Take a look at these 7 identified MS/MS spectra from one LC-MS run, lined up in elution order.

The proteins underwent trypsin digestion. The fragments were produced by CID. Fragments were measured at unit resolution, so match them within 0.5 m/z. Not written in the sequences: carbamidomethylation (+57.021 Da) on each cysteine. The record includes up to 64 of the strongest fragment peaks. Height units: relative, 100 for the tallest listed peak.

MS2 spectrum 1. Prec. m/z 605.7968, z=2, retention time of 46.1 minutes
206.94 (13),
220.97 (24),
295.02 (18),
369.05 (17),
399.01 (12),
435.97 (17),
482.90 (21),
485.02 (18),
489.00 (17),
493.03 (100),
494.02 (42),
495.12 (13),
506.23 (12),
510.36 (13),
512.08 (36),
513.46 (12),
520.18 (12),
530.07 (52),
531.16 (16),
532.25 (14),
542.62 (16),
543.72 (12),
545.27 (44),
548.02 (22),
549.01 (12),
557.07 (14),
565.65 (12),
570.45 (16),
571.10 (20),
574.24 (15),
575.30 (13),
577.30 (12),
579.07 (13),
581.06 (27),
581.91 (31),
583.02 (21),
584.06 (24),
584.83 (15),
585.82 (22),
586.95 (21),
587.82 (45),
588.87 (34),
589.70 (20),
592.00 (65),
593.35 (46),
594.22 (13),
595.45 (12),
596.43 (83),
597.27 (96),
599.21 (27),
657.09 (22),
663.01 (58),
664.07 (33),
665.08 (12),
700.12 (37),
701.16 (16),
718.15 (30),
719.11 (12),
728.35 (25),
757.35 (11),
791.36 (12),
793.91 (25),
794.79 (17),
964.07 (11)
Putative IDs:
1) EGFTLAVGCTR (90%)
Mods: only the fixed ones
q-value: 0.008
Ions assigned:
  435.97 y3
  493.03 y4
  494.02 y4 isotope
  530.07 b5-H2O
  531.16 b5-H2O isotope
  548.02 b5
  592.00 y5
  596.43 parent-H2O++
  663.01 y6
  664.07 y6 isotope
  700.12 b7-H2O
  701.16 b7-H2O isotope
  718.15 b7
  719.11 b7 isotope

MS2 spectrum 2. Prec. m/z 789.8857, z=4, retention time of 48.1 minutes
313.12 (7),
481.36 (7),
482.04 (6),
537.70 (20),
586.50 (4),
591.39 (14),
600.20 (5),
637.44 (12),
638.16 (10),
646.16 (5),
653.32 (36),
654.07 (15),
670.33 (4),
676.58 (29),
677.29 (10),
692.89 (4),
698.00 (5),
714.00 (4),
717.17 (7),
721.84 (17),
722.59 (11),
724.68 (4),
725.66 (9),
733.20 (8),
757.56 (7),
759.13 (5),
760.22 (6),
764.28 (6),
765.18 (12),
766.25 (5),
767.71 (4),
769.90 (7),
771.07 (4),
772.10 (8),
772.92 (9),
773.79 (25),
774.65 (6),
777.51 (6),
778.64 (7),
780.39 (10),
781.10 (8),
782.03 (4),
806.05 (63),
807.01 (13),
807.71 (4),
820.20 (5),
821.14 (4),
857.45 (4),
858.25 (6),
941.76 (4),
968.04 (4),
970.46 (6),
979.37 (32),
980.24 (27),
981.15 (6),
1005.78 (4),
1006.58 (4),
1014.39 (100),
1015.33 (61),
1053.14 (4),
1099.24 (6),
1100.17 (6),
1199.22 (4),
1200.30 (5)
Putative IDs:
1) IHVEEVIYSEPSYPAPAPPPPHSEAEGEK (90%)
Mods: none
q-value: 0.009
Ions assigned:
  537.70 y16+++
  638.16 y12++
  653.32 y19+++
  721.84 y14++
  725.66 y21+++
  757.56 y15++
  773.79 b13++ or y22-H2O+++
  806.05 y16++
  979.37 y19++

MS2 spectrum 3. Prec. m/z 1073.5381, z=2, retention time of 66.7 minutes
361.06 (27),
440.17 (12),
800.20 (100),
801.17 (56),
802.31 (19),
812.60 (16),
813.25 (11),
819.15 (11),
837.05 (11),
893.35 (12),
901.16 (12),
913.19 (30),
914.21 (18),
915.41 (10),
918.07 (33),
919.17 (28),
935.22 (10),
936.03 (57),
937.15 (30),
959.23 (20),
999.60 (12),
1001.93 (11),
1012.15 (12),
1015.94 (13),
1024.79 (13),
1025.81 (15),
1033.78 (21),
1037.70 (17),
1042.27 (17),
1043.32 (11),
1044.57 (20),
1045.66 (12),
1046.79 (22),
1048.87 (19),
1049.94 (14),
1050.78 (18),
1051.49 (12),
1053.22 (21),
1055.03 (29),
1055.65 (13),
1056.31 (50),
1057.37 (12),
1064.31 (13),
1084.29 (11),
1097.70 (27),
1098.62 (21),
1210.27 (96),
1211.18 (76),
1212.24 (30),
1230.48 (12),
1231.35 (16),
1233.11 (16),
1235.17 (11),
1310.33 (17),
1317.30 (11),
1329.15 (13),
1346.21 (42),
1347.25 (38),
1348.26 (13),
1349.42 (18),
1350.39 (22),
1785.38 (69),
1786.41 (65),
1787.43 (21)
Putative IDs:
1) YLQETSDVPAELPTKLPNM (90%)
Mods: none
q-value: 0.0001
Ions assigned:
  361.06 y3
  800.20 y7
  801.17 y7 isotope
  819.15 b7-H2O
  837.05 b7
  893.35 b16++
  913.19 y8
  914.21 y8 isotope
  918.07 b8-H2O
  935.22 y17++
  936.03 b8
  937.15 b8 isotope
  1042.27 y9
  1043.32 y9 isotope
  1064.31 parent-H2O++
  1210.27 y11
  1211.18 y11 isotope
  1233.11 b11
  1346.21 b12
  1347.25 b12 isotope

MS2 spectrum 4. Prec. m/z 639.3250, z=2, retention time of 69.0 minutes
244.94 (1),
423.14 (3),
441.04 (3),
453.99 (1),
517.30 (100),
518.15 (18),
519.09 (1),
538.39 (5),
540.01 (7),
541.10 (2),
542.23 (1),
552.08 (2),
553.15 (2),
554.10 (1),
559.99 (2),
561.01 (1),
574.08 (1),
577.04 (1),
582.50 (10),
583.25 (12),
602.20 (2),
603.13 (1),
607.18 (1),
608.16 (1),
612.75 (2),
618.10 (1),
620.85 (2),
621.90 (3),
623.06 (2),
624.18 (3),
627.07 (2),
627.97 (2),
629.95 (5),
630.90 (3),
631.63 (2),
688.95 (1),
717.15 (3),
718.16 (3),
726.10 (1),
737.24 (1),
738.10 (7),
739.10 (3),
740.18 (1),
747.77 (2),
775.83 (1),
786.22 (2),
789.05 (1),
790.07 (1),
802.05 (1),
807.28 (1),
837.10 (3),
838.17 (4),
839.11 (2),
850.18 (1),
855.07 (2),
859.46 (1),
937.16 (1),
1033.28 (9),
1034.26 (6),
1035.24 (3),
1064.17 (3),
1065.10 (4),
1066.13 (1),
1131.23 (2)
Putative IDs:
1) [Acetyl]-AMPVVDAEYLK (99%)
Mods: acetylation on the N-terminus
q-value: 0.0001
Ions assigned:
  441.04 b4
  517.30 y9++
  540.01 b5
  541.10 b5 isotope
  552.08 y4
  583.25 y10++
  738.10 y6
  739.10 y6 isotope
  838.17 b8-NH3
  839.11 b8-NH3 isotope
  855.07 b8
  1033.28 y9
  1034.26 y9 isotope

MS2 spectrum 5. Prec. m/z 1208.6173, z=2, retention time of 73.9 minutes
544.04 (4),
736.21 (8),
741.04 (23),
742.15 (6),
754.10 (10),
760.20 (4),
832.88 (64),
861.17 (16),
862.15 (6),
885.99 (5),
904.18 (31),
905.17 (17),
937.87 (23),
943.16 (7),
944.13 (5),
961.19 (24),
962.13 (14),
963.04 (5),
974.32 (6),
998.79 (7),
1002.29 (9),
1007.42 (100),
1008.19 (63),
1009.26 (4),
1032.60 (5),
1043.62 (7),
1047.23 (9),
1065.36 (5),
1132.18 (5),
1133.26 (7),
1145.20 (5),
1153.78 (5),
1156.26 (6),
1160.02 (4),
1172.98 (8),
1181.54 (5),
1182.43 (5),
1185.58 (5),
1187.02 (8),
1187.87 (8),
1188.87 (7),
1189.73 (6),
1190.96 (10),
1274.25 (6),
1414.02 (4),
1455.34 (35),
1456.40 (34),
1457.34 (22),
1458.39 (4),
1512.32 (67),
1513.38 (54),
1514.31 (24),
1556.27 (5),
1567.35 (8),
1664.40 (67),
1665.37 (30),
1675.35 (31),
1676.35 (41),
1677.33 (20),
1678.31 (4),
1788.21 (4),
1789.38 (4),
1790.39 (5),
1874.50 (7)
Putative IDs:
1) SSLDPQIYGPPESAITTELIER (90%)
Mods: none
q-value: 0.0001
Ions assigned:
  741.04 b7
  760.20 y6
  861.17 y7
  862.15 y7 isotope
  904.18 b8
  905.17 b8 isotope
  943.16 b9-H2O
  961.19 b9
  962.13 b9 isotope
  974.32 y8
  1007.42 y18++
  1132.18 y10
  1455.34 y13
  1456.40 y13 isotope
  1512.32 y14
  1513.38 y14 isotope

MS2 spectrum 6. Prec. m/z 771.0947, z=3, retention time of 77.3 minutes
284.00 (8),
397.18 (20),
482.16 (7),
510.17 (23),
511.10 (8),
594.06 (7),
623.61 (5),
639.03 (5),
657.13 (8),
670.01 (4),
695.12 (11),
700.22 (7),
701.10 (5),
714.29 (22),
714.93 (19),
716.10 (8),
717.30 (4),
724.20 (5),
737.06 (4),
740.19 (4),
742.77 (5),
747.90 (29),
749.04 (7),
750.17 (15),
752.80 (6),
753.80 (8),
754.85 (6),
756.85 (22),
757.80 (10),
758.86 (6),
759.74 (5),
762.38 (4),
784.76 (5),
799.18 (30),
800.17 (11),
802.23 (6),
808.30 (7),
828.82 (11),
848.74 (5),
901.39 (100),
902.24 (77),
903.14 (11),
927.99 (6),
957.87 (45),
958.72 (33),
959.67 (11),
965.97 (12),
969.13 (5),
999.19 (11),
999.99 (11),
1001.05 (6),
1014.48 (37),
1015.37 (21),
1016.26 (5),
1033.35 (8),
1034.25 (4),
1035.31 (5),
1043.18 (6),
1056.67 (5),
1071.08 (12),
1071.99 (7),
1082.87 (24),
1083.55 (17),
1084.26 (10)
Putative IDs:
1) GIIILPTEHPLQSIYDFNLK (99%)
Mods: none
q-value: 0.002
Ions assigned:
  284.00 b3
  397.18 b4
  510.17 b5
  511.10 b5 isotope
  700.22 b13++
  714.29 y18+++
  747.90 b14-H2O++
  756.85 b14++
  799.18 y6
  800.17 y6 isotope
  802.23 y13++
  901.39 y15++
  957.87 y16++
  999.19 y8
  1014.48 y17++
  1071.08 y18++
  1082.87 b19++

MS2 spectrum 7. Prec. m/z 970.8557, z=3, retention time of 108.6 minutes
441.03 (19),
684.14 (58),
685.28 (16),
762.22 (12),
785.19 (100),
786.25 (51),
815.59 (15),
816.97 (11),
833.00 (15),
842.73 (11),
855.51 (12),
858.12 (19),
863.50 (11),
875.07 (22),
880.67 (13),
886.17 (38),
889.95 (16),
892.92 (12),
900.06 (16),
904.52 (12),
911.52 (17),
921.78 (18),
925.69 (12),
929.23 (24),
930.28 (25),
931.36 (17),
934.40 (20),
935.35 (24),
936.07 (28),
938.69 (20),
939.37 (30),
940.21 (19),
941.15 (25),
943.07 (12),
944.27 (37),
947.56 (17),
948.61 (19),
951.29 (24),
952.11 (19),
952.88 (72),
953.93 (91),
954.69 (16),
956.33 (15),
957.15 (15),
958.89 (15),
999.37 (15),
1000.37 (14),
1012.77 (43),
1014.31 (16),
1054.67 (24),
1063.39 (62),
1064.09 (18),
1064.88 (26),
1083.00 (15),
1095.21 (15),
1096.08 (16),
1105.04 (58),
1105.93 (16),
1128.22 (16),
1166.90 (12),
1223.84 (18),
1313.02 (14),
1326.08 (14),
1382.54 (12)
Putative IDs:
1) ELNDPENAVIGAFAGALTGAITTPLDVIK (90%)
Mods: none
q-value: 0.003
Ions assigned:
  684.14 y6
  685.28 y6 isotope
  785.19 y7 or b16++
  886.17 y8
  999.37 y9
  1012.77 b21++
  1014.31 y21++
  1063.39 b22++
  1095.21 b10
  1105.04 b23-H2O++